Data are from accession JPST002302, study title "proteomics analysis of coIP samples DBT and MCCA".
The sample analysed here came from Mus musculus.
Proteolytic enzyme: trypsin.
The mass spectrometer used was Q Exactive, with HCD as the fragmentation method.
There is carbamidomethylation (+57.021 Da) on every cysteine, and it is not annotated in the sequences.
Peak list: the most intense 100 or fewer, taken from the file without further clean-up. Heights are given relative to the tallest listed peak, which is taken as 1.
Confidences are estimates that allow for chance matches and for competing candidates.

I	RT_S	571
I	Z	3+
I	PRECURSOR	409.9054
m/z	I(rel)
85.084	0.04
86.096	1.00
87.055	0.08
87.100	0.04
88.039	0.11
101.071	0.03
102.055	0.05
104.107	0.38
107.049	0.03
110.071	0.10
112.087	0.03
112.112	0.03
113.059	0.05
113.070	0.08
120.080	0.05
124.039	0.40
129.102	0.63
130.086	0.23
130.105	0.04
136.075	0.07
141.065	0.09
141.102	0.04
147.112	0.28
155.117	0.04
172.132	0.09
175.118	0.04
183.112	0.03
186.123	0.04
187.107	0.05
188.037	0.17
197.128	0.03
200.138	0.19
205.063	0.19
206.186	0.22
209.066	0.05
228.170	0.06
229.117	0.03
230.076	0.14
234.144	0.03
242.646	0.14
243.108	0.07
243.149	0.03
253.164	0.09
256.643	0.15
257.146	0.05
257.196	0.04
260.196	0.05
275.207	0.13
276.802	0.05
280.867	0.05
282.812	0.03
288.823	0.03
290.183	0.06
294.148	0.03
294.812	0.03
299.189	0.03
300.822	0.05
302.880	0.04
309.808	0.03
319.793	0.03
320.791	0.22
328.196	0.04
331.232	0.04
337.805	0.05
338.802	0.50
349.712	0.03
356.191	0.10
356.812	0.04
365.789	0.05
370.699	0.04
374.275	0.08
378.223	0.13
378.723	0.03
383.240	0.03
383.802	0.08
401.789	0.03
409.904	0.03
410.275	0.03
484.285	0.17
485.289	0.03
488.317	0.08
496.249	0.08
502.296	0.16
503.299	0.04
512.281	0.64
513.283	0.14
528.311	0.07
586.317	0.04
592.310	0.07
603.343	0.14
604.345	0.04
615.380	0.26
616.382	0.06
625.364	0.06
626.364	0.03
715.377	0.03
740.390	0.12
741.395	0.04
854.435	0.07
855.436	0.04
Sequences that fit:
1) [+26.0157]-LRSEIDNVKK (confidence 85%)
Calculated monoisotopic mass: 1226.6983 Da; Precursor error: -3.2 ppm; Cleavages seen: 7 of 9; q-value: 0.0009; Measured neutral mass: 1226.694 Da; Order taken from the database: L1-S3
Peak annotations: 86.096 -> Imm-L/I, 87.055 -> Imm-N, 87.100 -> Imm-L/I iso1, 88.039 -> Imm-D, 102.055 -> Imm-E, 112.087 -> Imm-R-NH3, 112.112 -> a1, 129.102 -> y1-H2O, 130.086 -> y1-NH3, 130.105 -> y1-H2O iso1, 147.112 -> y1, 256.643 -> b4++, 257.146 -> b4++ iso1, 257.196 -> y2-H2O, 275.207 -> y2, 349.712 -> y6-H2O++, 370.699 -> b6++, 374.275 -> y3, 383.240 -> b3, 409.904 -> parent+++, 484.285 -> a4, 485.289 -> a4 iso1, 488.317 -> y4, 512.281 -> b4, 513.283 -> b4 iso1, 586.317 -> y5-NH3, 603.343 -> y5, 604.345 -> y5 iso1, 625.364 -> b5, 626.364 -> b5 iso1, 740.390 -> b6, 741.395 -> b6 iso1, 854.435 -> b7, 855.436 -> b7 iso1